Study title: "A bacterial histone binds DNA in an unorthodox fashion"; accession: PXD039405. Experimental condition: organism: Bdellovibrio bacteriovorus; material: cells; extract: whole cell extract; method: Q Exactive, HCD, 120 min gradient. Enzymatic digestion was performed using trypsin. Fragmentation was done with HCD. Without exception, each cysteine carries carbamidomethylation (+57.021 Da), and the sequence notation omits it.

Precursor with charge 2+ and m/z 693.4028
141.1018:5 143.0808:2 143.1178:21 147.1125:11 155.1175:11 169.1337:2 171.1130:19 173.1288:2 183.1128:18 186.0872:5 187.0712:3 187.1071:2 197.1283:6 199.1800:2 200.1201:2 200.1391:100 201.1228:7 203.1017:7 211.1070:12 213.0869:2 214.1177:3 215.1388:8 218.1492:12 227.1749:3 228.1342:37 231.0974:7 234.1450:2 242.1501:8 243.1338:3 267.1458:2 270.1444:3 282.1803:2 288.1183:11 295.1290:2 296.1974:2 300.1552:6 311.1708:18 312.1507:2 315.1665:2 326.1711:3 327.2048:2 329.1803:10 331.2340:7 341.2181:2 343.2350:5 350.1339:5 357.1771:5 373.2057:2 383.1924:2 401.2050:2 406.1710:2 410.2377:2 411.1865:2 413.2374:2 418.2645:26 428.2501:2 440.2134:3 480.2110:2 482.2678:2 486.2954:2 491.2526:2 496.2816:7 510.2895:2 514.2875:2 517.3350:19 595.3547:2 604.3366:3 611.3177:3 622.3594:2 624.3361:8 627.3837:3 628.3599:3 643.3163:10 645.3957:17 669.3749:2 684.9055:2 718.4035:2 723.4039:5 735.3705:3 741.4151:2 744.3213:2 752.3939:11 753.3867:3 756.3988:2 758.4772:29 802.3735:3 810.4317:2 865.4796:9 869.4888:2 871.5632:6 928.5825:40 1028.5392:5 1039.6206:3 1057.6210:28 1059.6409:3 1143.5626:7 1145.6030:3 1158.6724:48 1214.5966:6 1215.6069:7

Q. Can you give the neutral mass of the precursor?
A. The neutral mass is 1384.791 Da, from (m/z − 1.00728) × 2.

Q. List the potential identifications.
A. NLTEGLLQVSLAK, 0.99

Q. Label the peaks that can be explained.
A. y1 at 147.1125 | int. EG at 187.0712 | int. VS at 187.1071 | int. LT-18 at 197.1283 | int. LL-28 at 199.1800 | a2 at 200.1391 | y2-17 at 201.1228 | int. TE-28 at 203.1017 | b2-17 at 211.1070 | int. TE-18 at 213.0869 | int. LT at 215.1388 | y2 at 218.1492 | int. LL at 227.1749 | b2 at 228.1342 | int. TE at 231.0974 | int. TEG at 288.1183 | int. EGL at 300.1552 | b3-18 at 311.1708 | int. QVS at 315.1665 | b3 at 329.1803 | y3 at 331.2340 | int. LQV at 341.2181 | int. LTEG at 401.2050 | int. EGLL at 413.2374 | y4 at 418.2645 | int. LQVS at 428.2501 | b4-18 at 440.2134 | y5 at 517.3350 | y6-18 at 627.3837 | y6-17 at 628.3599 | y6 at 645.3957 | b7-18 at 723.4039 | b7 at 741.4151 | y7 at 758.4772 | y8 at 871.5632 | y9 at 928.5825 | y10-18 at 1039.6206 | y10 at 1057.6210 | y11 at 1158.6724
Likely interfering peptide: AVADYIQNYLSK, 2+, precursor 692.86. Ions: b2 at 171.1130 | y2 at 234.1450 | b3 at 242.1501 | b4 at 357.1771 | y4 at 510.2895 | y5 at 624.3361 | y6 at 752.3939 | y7 at 865.4796 | y8 at 1028.5392 | y9 at 1143.5626